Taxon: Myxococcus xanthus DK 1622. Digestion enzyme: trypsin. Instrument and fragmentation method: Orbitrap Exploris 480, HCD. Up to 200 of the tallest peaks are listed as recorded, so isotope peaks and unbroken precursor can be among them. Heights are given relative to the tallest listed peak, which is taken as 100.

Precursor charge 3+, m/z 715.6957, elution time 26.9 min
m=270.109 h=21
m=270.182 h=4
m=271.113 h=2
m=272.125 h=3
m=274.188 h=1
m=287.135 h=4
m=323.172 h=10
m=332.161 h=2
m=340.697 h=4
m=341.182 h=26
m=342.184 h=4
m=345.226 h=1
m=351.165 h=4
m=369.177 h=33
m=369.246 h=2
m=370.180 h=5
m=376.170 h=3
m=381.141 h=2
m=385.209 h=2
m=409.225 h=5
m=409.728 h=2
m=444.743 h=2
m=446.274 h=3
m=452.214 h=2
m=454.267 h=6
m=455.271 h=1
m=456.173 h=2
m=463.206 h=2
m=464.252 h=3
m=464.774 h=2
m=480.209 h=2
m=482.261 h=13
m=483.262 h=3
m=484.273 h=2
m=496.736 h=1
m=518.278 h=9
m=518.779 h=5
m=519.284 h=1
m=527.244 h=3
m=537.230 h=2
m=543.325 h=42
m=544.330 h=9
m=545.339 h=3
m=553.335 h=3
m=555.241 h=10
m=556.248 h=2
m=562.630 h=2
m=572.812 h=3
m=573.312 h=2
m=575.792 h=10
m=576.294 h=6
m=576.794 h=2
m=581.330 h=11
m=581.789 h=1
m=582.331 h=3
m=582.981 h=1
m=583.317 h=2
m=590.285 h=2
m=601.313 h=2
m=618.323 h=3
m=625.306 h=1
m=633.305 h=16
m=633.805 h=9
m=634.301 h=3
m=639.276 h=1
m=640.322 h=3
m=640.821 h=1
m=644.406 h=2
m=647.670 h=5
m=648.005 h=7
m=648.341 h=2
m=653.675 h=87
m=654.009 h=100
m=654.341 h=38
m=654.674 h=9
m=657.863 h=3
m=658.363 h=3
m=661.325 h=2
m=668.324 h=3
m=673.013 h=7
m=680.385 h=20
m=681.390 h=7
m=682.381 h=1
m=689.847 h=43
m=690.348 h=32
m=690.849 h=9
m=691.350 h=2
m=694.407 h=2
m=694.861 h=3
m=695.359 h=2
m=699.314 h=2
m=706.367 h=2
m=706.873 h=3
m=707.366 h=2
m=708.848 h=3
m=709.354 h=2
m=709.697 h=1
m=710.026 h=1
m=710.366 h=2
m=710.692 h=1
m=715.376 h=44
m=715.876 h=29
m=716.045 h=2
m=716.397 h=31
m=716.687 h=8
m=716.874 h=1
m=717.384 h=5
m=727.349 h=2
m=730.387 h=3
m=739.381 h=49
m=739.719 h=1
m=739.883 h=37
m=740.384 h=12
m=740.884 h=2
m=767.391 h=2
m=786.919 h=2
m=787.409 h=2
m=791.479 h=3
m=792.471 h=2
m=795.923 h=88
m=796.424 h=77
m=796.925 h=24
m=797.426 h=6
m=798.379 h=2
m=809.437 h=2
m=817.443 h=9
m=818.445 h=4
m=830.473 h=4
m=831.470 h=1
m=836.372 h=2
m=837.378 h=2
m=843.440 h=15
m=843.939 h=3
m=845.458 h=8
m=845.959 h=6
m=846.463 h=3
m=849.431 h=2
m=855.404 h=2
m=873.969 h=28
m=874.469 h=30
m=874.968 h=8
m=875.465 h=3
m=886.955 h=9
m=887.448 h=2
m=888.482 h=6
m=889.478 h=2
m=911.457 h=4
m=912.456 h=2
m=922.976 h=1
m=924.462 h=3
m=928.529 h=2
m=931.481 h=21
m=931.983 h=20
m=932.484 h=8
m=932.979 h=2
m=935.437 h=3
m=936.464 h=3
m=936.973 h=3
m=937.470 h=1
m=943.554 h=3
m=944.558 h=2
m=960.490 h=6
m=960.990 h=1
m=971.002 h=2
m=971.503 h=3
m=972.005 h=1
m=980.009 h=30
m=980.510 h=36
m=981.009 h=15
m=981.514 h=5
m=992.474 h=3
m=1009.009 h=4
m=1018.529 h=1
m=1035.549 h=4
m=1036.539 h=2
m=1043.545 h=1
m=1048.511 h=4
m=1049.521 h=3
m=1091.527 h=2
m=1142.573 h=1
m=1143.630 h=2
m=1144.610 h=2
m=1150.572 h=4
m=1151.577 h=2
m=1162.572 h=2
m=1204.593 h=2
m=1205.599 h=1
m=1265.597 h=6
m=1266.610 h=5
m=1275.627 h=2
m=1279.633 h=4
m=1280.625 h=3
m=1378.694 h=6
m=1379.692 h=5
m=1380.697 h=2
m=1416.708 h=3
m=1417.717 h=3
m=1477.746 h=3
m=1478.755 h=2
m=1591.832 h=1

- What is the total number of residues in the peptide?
  Residue count: 20.

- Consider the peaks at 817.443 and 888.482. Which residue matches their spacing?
  The residue mass of alanine (A) is 71.037, which matches the gap of 71.039.

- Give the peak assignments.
  y2	274.188
y3	345.226
y4	446.274
y5	543.325
y6	680.385
y6²⁺	340.697
y7	817.443
y7²⁺	409.225
y8	888.482
y8²⁺	444.743
y9	1035.549
y9²⁺	518.278
y10	1150.572
y10²⁺	575.792
y11	1265.597
y11²⁺	633.305
y12	1378.694
y12²⁺	689.847
y13	1477.746
y13²⁺	739.381
y14²⁺	795.923
y15²⁺	845.458
y16²⁺	873.969
y17²⁺	931.481
y18²⁺	980.009
y18³⁺	653.675
b5	456.173
b6	555.241
b7	668.324
b8	767.391
y9-NH3	1018.529
y14-H2O²⁺	786.919
y14-NH3²⁺	787.409
y17-NH3²⁺	922.976
y18-H2O²⁺	971.002
b4-H2O	381.141
b6-H2O	537.230
a6	527.244
precursor-H2O³⁺	709.697
internal PDG	270.109
internal GVL	270.182
internal DGV	272.125
internal PDGV	369.177
internal DGVL	385.209
internal PDGVL	482.261
internal PDGVLV	581.330
internal PDG iso1	271.113
internal PDGV iso1	370.180
y7²⁺ iso1	409.728
internal PDGVL iso1	483.262
y9²⁺ iso1	518.779
y9²⁺ iso2	519.284
y5 iso1	544.330
b6 iso1	556.248
y10²⁺ iso1	576.294
y10²⁺ iso2	576.794
internal PDGVLV iso1	582.331
y11²⁺ iso1	633.805
y18³⁺ iso1	654.009
y18³⁺ iso2	654.341
y18³⁺ iso3	654.674
y6 iso1	681.390
y12²⁺ iso1	690.348
y12²⁺ iso2	690.849
y12²⁺ iso3	691.350
precursor-H2O³⁺ iso1	710.026
precursor-H2O³⁺ iso2	710.366
y13²⁺ iso1	739.883
y13²⁺ iso2	740.384
y13²⁺ iso3	740.884
y14²⁺ iso1	796.424
y14²⁺ iso2	796.925
y14²⁺ iso3	797.426
y7 iso1	818.445
y15²⁺ iso1	845.959
y15²⁺ iso2	846.463
y16²⁺ iso1	874.469
y16²⁺ iso2	874.968
y16²⁺ iso3	875.465
y8 iso1	889.478
y17²⁺ iso1	931.983
y17²⁺ iso2	932.484
y17²⁺ iso3	932.979
y18-H2O²⁺ iso1	971.503
y18-H2O²⁺ iso2	972.005
y18²⁺ iso1	980.510
y18²⁺ iso2	981.009
y18²⁺ iso3	981.514
y10 iso1	1151.577
y11 iso1	1266.610
y12 iso1	1379.692
y12 iso2	1380.697
y13 iso1	1478.755

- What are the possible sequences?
  GEPDGVLVIDDFAHHPTAVR
Posterior probability: 0.99